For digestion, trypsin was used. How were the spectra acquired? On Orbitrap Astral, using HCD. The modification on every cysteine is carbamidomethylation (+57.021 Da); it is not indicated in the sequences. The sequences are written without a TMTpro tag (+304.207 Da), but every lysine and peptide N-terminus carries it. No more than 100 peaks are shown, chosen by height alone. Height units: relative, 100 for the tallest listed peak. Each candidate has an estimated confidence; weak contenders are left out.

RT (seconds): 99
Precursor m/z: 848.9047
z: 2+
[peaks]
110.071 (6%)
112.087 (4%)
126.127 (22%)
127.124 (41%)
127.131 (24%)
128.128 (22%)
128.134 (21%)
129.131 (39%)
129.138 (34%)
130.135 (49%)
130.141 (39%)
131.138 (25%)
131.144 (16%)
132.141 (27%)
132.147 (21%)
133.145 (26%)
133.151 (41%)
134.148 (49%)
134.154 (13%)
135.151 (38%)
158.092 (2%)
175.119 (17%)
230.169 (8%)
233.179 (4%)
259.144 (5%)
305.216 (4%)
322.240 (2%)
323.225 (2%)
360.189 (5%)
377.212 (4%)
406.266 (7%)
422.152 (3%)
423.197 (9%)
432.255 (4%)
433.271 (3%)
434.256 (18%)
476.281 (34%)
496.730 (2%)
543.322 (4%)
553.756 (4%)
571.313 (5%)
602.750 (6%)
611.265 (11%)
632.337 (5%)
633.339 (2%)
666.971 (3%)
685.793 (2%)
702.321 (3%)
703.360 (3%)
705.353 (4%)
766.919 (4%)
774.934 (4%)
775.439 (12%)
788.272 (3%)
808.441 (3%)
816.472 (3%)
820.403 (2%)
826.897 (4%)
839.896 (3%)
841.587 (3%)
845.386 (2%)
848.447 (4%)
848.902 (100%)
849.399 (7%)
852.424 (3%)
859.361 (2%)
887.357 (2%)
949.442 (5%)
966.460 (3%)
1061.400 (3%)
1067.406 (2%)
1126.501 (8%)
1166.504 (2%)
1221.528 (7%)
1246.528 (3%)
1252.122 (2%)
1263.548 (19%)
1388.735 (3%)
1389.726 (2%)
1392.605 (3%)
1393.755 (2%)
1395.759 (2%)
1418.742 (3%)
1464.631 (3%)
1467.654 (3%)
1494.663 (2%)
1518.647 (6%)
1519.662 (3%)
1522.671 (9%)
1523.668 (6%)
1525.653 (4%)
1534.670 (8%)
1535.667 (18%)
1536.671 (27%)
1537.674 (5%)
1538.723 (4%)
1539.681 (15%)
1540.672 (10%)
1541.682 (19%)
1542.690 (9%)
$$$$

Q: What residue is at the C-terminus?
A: Arginine [R].

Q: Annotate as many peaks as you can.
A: immonium H 110.071 | immonium R-NH3 112.087 | tag reporter 126.127 | tag reporter 127.124 | tag reporter 127.131 | tag reporter 128.128 | tag reporter 128.134 | tag reporter 129.131 | tag reporter 129.138 | tag reporter 130.135 | tag reporter 130.141 | tag reporter 131.138 | tag reporter 131.144 | tag reporter 132.141 | tag reporter 132.147 | tag reporter 133.145 | tag reporter 133.151 | tag reporter 134.148 | tag reporter 134.154 | tag reporter 135.151 | y1-NH3 158.092 | y1 175.119 | whole tag 305.216 | y3-NH3 360.189 | y3 377.212 | a1 406.266 | b1 434.256 | y4 476.281 | b5²⁺ 496.730 | a2 543.322 | b6²⁺ 553.756 | b2 571.313 | b7-NH3²⁺ 602.750 | b7²⁺ 611.265 | b9-H2O²⁺ 702.321 | y6 705.353 | precursor-H2O²⁺ 839.896 | b4 845.386 | precursor²⁺ 848.902 | precursor²⁺+i 849.399 | y7 852.424 | y8-NH3 949.442 | y8 966.460 | y9 1126.501 | b7 1221.528 | y10-NH3 1246.528 | y10 1263.548 | b10 1522.671 | b10+i 1523.668

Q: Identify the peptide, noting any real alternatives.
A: EHCNFNDVTTR (confidence 99%)

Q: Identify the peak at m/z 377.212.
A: It is y3 at m/z 377.212: the last 3 residues (TTR), charge 1+.